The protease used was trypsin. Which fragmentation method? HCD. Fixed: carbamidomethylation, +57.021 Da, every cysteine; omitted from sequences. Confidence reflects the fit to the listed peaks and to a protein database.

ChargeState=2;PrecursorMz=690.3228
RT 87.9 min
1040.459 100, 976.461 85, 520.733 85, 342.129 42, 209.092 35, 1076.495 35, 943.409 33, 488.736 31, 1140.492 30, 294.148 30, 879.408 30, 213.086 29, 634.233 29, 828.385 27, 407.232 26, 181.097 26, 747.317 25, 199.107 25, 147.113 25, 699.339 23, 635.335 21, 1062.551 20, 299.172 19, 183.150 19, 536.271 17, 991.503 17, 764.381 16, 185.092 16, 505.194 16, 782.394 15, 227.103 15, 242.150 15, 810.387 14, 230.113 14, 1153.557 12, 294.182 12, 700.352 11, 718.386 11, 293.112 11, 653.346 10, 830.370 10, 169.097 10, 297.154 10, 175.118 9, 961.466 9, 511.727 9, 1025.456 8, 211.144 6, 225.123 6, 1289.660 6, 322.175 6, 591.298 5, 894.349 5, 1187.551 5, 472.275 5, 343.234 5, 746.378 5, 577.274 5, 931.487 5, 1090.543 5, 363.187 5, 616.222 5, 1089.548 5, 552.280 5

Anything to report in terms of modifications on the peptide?
Affirmative: oxidation on M10.

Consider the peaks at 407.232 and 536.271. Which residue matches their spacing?
Taking the difference yields 129.039, in agreement with glutamate (E), residue mass 129.043.

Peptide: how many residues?
Its length is 11 residues.

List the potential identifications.
EPLPDEYELM[+15.9949]K
Conf.: 99%

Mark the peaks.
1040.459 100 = y(8), 976.461 85 = y(8)-CH4SO, 520.733 85 = y(8)^2+, 342.129 42 = int(PDE), 209.092 35 = b(2)-H2O, 1076.495 35 = ?, 943.409 33 = y(7), 488.736 31 = y(8)-CH4SO^2+, 1140.492 30 = ?, 294.148 30 = y(2), 879.408 30 = y(7)-CH4SO, 213.086 29 = ?, 634.233 29 = int(PDEYE), 828.385 27 = y(6), 407.232 26 = y(3), 181.097 26 = ?, 747.317 25 = int(PDEYEL), 199.107 25 = a(2), 147.113 25 = y(1), 699.339 23 = y(5), 635.335 21 = y(5)-CH4SO, 1062.551 20 = ?, 299.172 19 = ?, 183.150 19 = ?, 536.271 17 = y(4), 991.503 17 = ?, 764.381 16 = y(6)-CH4SO, 185.092 16 = ?, 505.194 16 = int(PDEY), 782.394 15 = ?, 227.103 15 = b(2), 242.150 15 = ?, 810.387 14 = ?, 230.113 14 = ?, 1153.557 12 = ?, 294.182 12 = ?, 700.352 11 = ?, 718.386 11 = ?, 293.112 11 = ?, 653.346 10 = ?, 830.370 10 = ?, 169.097 10 = ?, 297.154 10 = ?, 175.118 9 = ?, 961.466 9 = ?, 511.727 9 = y(8)-H2O^2+, 1025.456 8 = ?, 211.144 6 = ?, 225.123 6 = ?, 1289.660 6 = ?, 322.175 6 = b(3)-H2O, 591.298 5 = ?, 894.349 5 = ?, 1187.551 5 = ?, 472.275 5 = y(4)-CH4SO, 343.234 5 = y(3)-CH4SO, 746.378 5 = ?, 577.274 5 = y(9)^2+, 931.487 5 = ?, 1090.543 5 = y(9)-CH4SO isotope, 363.187 5 = ?, 616.222 5 = ?, 1089.548 5 = y(9)-CH4SO, 552.280 5 = ?

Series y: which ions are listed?
y1, y2, y3, y4, y5, y6, y7, y8 and y9.

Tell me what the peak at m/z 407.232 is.
m/z 407.232 is labelled y(3), which refers to the last 3 residues (LMK), charge 1+.

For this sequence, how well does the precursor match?
-1.1 ppm, based on a calculated m/z of 690.3236.